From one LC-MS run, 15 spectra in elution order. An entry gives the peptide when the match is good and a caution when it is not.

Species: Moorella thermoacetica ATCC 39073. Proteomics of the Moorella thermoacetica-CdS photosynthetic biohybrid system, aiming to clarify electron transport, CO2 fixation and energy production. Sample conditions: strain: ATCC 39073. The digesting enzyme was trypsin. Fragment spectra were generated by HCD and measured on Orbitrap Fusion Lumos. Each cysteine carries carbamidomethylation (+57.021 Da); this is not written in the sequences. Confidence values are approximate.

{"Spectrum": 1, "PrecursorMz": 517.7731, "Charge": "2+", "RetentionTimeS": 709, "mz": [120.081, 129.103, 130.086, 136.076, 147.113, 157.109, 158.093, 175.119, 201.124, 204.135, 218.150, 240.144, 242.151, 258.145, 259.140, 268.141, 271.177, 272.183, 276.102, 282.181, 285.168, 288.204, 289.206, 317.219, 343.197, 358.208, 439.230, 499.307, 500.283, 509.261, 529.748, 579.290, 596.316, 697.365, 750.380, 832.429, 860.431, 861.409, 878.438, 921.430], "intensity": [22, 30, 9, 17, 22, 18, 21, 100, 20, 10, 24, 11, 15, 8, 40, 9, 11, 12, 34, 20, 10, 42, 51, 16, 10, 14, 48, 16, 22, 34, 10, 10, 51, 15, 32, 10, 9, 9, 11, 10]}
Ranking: {"RQPVDTYR": 0.99}
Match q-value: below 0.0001
Fragment annotation: 136.08 Imm-Y; 157.11 y1-H2O+; 158.09 y1-NH3+; 175.12 y1+; 268.14 b2-NH3+; 285.17 b2+; 439.23 y3+; 509.26 prec-NH3++; 579.29 b5-NH3+; 596.32 b5+; 697.37 b6+; 750.38 y6+; 832.43 a7+; 860.43 b7+; 861.41 y7-NH3+; 878.44 y7+

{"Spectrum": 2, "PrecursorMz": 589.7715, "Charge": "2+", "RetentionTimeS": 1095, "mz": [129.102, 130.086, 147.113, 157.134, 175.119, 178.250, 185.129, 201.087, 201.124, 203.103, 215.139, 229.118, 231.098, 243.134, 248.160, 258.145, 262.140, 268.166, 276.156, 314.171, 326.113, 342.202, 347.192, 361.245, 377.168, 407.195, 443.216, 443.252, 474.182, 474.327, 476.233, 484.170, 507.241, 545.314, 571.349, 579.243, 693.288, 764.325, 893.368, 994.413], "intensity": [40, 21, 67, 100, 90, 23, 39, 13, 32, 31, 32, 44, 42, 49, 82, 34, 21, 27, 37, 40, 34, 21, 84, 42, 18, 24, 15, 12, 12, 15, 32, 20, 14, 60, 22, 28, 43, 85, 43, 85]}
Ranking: {"ALTEANGDMEK": 0.99}
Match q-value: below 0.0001
Fragment annotation: 129.10 y1-H2O+; 130.09 y1-NH3+; 147.11 y1+; 157.13 a2+; 185.13 b2+; 201.09 internal-EA; 203.10 internal-TE-CO; 215.14 internal-LT; 231.10 internal-TE; 258.15 y2-H2O+; 268.17 b3-H2O+; 276.16 y2+; 407.20 y3+; 579.24 y5+; 693.29 y6+; 764.33 y7+; 893.37 y8+; 994.41 y9+

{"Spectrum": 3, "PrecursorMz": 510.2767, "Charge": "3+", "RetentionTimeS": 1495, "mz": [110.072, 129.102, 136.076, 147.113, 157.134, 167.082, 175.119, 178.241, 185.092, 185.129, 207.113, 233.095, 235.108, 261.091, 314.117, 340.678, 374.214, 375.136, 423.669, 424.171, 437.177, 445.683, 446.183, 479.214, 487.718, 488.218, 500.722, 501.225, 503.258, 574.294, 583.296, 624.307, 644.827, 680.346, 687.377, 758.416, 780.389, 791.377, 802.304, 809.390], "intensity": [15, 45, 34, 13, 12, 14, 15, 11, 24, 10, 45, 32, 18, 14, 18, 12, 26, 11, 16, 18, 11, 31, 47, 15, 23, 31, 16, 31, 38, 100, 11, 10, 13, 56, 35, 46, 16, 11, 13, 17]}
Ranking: {"KLVGDVHFESAAQK": 0.60}
Fragment annotation: 110.07 Imm-H; 129.10 y1-H2O+; 147.11 y1+; 583.30 b11-H2O++; 780.39 y7+
Likely interfering peptide: EMALAEAQR (2+), giving 175.12 y1+; 261.09 b2+; 374.21 y3+; 503.26 y4+; 574.29 y5+; 687.38 y6+; 758.42 y7+

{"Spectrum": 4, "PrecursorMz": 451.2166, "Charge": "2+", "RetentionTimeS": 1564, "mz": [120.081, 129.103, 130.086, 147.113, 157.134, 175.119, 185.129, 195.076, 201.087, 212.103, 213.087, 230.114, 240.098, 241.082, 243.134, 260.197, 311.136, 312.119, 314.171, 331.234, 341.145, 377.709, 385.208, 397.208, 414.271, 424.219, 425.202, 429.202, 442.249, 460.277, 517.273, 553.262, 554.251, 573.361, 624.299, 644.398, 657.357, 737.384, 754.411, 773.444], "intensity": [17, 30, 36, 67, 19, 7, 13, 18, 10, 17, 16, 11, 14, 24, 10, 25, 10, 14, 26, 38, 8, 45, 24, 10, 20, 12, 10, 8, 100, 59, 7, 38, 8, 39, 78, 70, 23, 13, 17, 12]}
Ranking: {"IEYYDAK": 0.90}
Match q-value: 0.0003
Fragment annotation: 129.10 y1-H2O+; 130.09 y1-NH3+; 147.11 y1+; 243.13 b2+
Likely interfering peptide: QEALEAIK (2+), giving 260.20 y2+; 331.23 y3+; 460.28 y4+; 573.36 y5+; 644.40 y6+; 773.44 y7+

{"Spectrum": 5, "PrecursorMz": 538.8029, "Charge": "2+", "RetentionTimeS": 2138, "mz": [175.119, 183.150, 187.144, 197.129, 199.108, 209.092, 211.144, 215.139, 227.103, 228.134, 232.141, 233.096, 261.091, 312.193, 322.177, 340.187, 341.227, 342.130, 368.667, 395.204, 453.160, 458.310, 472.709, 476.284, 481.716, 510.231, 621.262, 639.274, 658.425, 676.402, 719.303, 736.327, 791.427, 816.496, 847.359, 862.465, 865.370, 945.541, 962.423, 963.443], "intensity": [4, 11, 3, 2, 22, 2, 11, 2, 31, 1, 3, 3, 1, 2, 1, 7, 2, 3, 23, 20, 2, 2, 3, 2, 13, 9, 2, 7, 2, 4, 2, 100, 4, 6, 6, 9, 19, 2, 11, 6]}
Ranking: {"ITADSITTVR": 0.90}
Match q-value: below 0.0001
Fragment annotation: 175.12 y1+; 187.14 a2+; 197.13 b2-H2O+; 215.14 b2+; 476.28 y4+; 676.40 y6+; 791.43 y7+; 862.47 y8+
Likely interfering peptide: LPEPEDYGR (2+), giving 211.14 b2+; 232.14 y2+; 340.19 b3+; 395.20 y3+; 510.23 y4+; 639.27 y5+; 736.33 y6+; 865.37 y7+; 962.42 y8+

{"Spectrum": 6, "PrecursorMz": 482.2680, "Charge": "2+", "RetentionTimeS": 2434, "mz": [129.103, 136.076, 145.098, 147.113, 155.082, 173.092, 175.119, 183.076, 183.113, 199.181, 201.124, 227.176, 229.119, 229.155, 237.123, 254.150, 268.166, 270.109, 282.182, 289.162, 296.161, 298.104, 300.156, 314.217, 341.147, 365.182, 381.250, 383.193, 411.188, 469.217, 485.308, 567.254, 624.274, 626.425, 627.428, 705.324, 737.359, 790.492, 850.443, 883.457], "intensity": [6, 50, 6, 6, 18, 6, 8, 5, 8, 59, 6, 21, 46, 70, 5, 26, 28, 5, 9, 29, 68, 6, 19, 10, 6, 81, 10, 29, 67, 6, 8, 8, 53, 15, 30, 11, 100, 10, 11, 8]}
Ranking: {"IIIGYDNR": 0.99}
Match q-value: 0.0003
Fragment annotation: 136.08 Imm-Y; 175.12 y1+; 199.18 a2+; 227.18 b2+; 289.16 y2+; 567.25 y4+; 624.27 y5+; 737.36 y6+; 850.44 y7+

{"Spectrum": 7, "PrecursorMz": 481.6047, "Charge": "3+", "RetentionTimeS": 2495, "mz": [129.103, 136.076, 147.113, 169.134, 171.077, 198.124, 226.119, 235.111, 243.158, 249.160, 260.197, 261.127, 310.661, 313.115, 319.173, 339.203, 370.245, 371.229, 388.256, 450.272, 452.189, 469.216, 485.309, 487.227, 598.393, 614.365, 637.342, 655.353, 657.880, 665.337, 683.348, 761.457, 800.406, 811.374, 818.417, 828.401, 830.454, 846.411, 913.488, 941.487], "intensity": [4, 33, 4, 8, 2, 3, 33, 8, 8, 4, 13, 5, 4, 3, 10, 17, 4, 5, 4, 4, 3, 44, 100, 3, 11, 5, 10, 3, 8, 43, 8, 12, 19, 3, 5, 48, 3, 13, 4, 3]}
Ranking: {"AIHAYGGEVIIATK": 0.60}
Fragment annotation: 129.10 y1-H2O+; 136.08 Imm-Y; 147.11 y1+
Likely interfering peptide: ESNRPVYIPQIK (3+), giving 260.20 y2+; 388.26 y3+; 485.31 y4+; 487.23 b4+; 598.39 y5+; 683.35 b6+; 761.46 y6+; 846.41 b7+

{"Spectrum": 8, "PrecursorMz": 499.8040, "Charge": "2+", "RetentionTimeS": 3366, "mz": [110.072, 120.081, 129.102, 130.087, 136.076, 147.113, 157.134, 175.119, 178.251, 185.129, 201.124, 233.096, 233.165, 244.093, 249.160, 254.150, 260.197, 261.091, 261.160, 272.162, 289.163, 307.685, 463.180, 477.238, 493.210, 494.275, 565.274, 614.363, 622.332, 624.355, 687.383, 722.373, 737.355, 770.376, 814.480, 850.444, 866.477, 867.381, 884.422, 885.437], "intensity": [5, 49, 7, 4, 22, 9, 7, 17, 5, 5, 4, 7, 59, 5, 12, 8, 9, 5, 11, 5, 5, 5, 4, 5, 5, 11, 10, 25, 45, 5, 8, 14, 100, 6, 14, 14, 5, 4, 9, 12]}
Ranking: {"ALSLPLAASR": 0.90}
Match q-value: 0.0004
Fragment annotation: 157.13 a2+; 175.12 y1+; 185.13 b2+; 254.15 b3-H2O+; 272.16 b3+; 307.69 y6++; 614.36 y6+; 814.48 y8+

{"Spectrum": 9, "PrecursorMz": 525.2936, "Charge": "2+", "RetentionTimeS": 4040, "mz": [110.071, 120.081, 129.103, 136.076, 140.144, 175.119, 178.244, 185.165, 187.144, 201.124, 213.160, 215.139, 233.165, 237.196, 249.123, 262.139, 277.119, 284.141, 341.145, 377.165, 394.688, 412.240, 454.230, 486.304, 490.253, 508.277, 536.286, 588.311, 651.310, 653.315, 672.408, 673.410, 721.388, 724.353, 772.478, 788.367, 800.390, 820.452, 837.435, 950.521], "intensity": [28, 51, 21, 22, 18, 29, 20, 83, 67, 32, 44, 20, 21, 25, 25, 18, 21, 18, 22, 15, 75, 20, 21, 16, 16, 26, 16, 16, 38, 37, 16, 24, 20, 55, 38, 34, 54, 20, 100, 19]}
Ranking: {"VLLAYLDDK": 0.90}
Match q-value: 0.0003
Fragment annotation: 129.10 y1-H2O+; 136.08 Imm-Y; 185.17 a2+; 213.16 b2+; 262.14 y2+; 377.17 y3+; 490.25 y4+; 653.32 y5+; 724.35 y6+; 837.44 y7+; 950.52 y8+

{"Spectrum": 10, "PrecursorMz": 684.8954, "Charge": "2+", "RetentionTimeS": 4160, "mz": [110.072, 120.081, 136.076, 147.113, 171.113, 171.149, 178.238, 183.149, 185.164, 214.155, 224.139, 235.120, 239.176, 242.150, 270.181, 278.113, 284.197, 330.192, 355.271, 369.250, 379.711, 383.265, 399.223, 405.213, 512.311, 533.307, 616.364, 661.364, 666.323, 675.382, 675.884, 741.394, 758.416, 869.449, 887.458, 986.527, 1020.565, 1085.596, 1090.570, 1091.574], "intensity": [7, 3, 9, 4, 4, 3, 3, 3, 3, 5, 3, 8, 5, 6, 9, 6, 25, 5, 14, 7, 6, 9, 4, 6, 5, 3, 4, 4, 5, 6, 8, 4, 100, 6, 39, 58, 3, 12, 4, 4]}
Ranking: {"LGLVVEPGASLTGR": 0.99}
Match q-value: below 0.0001
Fragment annotation: 171.11 b2+; 270.18 internal-GLV; 284.20 b3+; 355.27 a4+; 369.25 internal-GLVV; 379.71 y8++; 383.27 b4+; 533.31 y5+; 661.36 y7+; 741.39 y8-NH3+; 758.42 y8+; 869.45 y9-H2O+; 887.46 y9+; 986.53 y10+; 1085.60 y11+

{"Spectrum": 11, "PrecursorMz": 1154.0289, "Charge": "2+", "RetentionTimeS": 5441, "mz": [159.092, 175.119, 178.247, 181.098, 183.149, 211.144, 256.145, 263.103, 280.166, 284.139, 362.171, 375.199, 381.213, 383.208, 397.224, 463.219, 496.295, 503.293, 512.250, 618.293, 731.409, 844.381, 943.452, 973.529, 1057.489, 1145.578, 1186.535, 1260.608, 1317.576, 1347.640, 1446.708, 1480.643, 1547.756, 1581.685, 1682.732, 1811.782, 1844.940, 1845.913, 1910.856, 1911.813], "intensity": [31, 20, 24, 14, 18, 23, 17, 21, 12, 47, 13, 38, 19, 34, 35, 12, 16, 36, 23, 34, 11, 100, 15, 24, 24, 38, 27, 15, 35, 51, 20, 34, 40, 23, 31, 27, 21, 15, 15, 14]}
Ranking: {"LPWVETTYMENVPEGADAER": 0.90}
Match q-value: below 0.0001
Fragment annotation: 159.09 Imm-W; 175.12 y1+; 183.15 a2+; 211.14 b2+; 256.15 internal-PW-CO; 284.14 internal-PW; 375.20 y3+; 383.21 internal-PWV; 397.22 b3+; 496.30 b4+; 512.25 internal-PWVE; 844.38 y8+; 943.45 y9+; 1057.49 y10+; 1186.54 y11+; 1317.58 y12+; 1480.64 y13+; 1581.69 y14+; 1682.73 y15+; 1811.78 y16+; 1910.86 y17+
Likely interfering peptide: FDVTPTVTVSDGDLEIDTVQR (2+), giving 263.10 b2+; 362.17 b3+; 463.22 b4+; 503.29 y4+; 731.41 y6+; 973.53 y8+; 1145.58 y10+; 1260.61 y11+; 1347.64 y12+; 1446.71 y13+; 1547.76 y14+

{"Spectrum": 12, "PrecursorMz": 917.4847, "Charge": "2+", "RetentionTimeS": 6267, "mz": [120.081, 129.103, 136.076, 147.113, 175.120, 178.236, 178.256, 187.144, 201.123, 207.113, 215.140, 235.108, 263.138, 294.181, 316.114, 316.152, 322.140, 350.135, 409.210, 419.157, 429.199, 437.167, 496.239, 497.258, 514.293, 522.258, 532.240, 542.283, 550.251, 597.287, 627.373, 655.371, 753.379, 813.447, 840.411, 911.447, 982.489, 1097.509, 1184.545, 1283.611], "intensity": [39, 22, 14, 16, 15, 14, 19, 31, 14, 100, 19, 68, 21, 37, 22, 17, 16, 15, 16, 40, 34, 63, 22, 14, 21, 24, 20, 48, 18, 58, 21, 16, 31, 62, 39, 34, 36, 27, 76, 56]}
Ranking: {"TITTSDQMLQELVNLK": 0.60}
Fragment annotation: 129.10 y1-H2O+; 147.11 y1+; 187.14 a2+; 215.14 b2+

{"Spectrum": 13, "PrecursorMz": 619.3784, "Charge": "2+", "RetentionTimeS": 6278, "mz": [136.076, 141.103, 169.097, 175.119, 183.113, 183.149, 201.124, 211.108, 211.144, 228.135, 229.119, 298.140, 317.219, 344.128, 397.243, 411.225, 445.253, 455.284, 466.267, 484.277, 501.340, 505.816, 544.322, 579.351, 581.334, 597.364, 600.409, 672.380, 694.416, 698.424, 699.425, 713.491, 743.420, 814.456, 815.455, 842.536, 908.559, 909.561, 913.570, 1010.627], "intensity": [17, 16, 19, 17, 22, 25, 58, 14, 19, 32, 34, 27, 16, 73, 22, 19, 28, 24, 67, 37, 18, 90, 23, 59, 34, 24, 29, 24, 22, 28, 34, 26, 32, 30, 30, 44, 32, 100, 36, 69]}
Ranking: {"INPAEIVAILGK": 0.99}
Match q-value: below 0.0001
Fragment annotation: 211.11 b2-NH3+; 228.14 b2+; 298.14 internal-PAE; 317.22 y3+; 411.23 internal-PAEI; 501.34 y5+; 505.82 y10++; 581.33 internal-PAEIVA; 600.41 y6+; 713.49 y7+; 842.54 y8+; 913.57 y9+; 1010.63 y10+

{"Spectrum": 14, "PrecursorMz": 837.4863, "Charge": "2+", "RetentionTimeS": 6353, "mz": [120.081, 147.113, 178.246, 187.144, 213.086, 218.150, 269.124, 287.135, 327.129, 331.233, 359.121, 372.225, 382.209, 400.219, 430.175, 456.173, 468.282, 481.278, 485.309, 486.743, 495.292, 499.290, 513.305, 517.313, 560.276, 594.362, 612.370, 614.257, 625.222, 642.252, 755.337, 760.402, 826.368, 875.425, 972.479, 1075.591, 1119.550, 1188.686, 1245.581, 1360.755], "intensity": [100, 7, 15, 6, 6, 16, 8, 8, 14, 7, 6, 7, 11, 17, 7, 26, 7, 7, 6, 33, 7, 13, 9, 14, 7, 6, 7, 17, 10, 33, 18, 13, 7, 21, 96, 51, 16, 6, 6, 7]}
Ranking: {"TLVATLPAYLNALTGR": 0.90}
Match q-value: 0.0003
Fragment annotation: 187.14 a2+; 468.28 b5-H2O+; 499.29 y5-H2O+; 517.31 y5+; 1075.59 y10+; 1188.69 y11+; 1360.76 y13+
Likely interfering peptide: IGGTALVENSMDGFFPDNEWIAK (3+), giving 147.11 y1+; 218.15 y2+; 331.23 y3+; 400.22 b5+; 513.31 b6+; 612.37 b7+; 760.40 y6+; 875.43 y7+; 972.48 y8+; 1119.55 y9+; 1245.58 b13+

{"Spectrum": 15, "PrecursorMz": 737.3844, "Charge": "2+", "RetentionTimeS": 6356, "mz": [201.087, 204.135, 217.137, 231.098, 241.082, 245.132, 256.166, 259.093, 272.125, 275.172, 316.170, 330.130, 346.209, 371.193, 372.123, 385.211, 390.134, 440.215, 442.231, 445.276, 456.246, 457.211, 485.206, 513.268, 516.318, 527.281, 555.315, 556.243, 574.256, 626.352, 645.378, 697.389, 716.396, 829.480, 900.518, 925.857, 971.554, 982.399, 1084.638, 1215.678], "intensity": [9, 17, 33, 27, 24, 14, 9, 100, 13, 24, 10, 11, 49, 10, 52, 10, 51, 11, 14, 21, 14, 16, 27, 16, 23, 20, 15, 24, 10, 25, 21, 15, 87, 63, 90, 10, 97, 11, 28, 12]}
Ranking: {"EEMLAAIAEAVAAGK": 0.99}
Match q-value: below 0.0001
Fragment annotation: 201.09 internal-AE; 204.14 y2+; 217.14 internal-ML-CO; 231.10 a2+; 241.08 b2-H2O+; 245.13 internal-ML; 256.17 internal-LAA; 259.09 b2+; 272.13 internal-AEA; 275.17 y3+; 316.17 internal-MLA; 346.21 y4+; 371.19 internal-AEAV; 372.12 b3-H2O+; 385.21 internal-AIAE; 390.13 b3+; 445.28 y5+; 485.21 b4-H2O+; 516.32 y6+; 556.24 b5-H2O+; 574.26 b5+; 716.40 y8+; 829.48 y9+; 900.52 y10+; 971.55 y11+; 1084.64 y12+; 1215.68 y13+